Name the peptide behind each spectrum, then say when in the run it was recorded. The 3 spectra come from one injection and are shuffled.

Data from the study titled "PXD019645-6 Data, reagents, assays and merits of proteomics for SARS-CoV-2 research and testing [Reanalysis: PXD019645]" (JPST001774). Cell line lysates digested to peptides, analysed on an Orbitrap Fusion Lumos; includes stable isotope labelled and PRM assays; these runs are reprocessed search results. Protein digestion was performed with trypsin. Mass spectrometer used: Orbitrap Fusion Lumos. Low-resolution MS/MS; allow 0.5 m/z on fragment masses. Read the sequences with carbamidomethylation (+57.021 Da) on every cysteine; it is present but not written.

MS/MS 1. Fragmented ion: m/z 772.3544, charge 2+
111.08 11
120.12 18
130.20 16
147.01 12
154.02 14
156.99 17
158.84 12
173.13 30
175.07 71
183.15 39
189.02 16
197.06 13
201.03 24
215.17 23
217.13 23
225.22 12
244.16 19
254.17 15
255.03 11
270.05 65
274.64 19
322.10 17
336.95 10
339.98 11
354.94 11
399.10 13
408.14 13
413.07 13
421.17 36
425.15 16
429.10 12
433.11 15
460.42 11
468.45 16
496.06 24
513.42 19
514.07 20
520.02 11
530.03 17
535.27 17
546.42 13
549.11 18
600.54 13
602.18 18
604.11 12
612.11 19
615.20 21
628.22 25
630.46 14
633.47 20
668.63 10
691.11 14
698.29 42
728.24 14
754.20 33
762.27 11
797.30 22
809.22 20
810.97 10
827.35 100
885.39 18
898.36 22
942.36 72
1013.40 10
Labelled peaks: 175.07: y1 +R; 421.17: y3 +FV; 535.27: y4 +N; 698.29: y5 +Y; 827.35: y6 +E; 942.36: y7 +D; 1013.40: y8 +A; 201.03: b2 +LS; 602.18: b6; 183.15: b2-H2O; 270.05: b3-H2O; 399.10: b4-H2O; 514.07: b5-NH3; 173.13: a2; 120.12: F immonium
Ranking:
* LSSENADEYNFVR - 0.99
Eluted at 8.9 min

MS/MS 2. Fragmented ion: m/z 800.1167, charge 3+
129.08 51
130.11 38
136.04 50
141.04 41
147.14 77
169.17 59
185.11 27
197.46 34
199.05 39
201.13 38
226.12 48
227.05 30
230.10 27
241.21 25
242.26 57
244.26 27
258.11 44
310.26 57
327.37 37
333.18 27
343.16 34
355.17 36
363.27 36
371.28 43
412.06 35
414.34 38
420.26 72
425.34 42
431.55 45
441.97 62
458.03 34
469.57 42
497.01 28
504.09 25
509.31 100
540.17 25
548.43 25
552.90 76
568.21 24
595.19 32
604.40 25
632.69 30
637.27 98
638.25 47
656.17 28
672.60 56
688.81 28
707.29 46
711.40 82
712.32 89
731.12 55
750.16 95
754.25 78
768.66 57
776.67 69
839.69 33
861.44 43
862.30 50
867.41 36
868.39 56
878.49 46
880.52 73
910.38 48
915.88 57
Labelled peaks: 147.14: y1 +K; 310.26: y2 +Y; 509.31: y4 +AQ; 637.27: y5 +K; 878.49: y7 +QL; 731.12: y12++; 880.52: y15++ +DIA; 169.17: b2 +AP; 540.17: b5 +KDQ; 754.25: b7 +VD; 867.41: b8 +I; 420.26: y3-H2O; 141.04: a2; 412.06: y10+++ or b4; 136.04: Y immonium; 638.25: y5 M+1
Ranking:
* APKDQVDIAVQELLQLKAQYK - 0.99
Eluted at 14.0 min

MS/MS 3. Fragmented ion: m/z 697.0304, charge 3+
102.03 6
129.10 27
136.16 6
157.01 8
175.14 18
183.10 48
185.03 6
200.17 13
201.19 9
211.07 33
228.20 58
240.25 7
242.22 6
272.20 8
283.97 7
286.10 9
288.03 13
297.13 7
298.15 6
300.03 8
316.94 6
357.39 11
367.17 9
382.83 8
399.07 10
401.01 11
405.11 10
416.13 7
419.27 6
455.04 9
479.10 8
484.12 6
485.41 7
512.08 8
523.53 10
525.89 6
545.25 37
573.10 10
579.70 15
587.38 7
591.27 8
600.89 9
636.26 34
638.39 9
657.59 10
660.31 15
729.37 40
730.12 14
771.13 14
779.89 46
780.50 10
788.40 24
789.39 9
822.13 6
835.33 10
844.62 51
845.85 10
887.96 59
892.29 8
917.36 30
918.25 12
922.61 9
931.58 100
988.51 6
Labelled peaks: 175.14: y1 +R; 288.03: y2 +I; 416.13: y3 +Q; 545.25: y4 +E; 660.31: y5 +D; 788.40: y6 +K; 917.36: y7 +E; 579.70: y9++ +LK; 636.26: y10++ +L; 729.37: y12++ +AD; 779.89: y13++ +T; 844.62: y14++ +E; 887.96: y15++ +S; 931.58: y16++ +S; 988.51: y17++ +N; 228.20: b2 +LN; 157.01: y1-H2O; 922.61: y16-H2O++; 211.07: b2-NH3; 297.13: b3-H2O; 200.17: a2; 789.39: y6 M+1; 918.25: y7 M+1
Ranking:
* LNSSETADLLKEKDEQIR - 0.99
Eluted at 7.6 min